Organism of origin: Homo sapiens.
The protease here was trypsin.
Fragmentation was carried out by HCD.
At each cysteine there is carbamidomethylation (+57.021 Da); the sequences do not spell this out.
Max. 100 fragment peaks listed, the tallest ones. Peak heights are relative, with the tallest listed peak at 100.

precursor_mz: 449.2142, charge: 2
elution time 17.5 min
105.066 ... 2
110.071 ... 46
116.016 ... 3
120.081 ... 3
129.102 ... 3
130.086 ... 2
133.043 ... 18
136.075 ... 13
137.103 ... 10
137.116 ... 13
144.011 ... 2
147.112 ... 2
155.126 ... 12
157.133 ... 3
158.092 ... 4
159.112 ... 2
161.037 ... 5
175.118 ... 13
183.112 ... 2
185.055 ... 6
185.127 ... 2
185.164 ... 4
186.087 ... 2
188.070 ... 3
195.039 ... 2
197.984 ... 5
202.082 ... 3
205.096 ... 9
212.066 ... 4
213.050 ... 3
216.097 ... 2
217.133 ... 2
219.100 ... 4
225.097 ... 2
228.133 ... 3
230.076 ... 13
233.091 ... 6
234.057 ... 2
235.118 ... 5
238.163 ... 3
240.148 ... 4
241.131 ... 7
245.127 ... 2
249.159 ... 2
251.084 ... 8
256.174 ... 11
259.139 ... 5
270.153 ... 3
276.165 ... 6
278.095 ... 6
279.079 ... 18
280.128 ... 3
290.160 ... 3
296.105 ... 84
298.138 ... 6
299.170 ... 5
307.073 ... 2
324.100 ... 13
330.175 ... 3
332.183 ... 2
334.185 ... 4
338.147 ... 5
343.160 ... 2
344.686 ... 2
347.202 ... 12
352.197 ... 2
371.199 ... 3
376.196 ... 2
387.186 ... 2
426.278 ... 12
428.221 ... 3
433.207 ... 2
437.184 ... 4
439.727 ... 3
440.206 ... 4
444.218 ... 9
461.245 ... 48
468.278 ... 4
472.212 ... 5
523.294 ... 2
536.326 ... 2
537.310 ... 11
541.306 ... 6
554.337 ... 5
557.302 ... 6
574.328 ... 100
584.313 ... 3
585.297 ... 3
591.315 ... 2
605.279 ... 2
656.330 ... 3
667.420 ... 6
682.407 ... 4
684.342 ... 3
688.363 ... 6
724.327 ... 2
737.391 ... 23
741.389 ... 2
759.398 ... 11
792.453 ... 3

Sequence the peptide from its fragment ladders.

A neutral mass of 896.414 Da follows from the precursor at m/z 449.2142 with charge 2+.

y ions: C-terminus first, starting mass water plus a proton (19.018):
y1 175.118: +156.100 = R
y2 276.165: +101.047 = T
y3 347.202: +71.037 = A
y4 461.245: +114.043 = N
y5 574.328: +113.083 = L/I
y6 737.391: +163.063 = Y
Between the last y ion and the whole peptide (MH+): 160.03 = C(+57.02)

b ions in order from the N-terminus, measured from a proton (1.007):
b2 324.100: +323.093 = a gap that could be C(+57.02) + Y
b3 437.184: +113.084 = L/I

The spectrum matches CYLNATR, whose calculated mass is 896.417 Da. Note that the steps do not separate L from I.

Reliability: very high, 99%
Peaks accounted for: a1 133.043, imm(Y) 136.075, y1-NH3 158.092, y1 175.118, int NA 186.087, int LN 228.133, y2-NH3 259.139, y2 276.165, a2 296.105, int LNA 299.170, b2 324.100, y3-NH3 330.175, y3 347.202, b3 437.184, prec-H2O^2 440.206, y4-NH3 444.218, y4 461.245, y5-NH3 557.302, y5 574.328, y6 737.391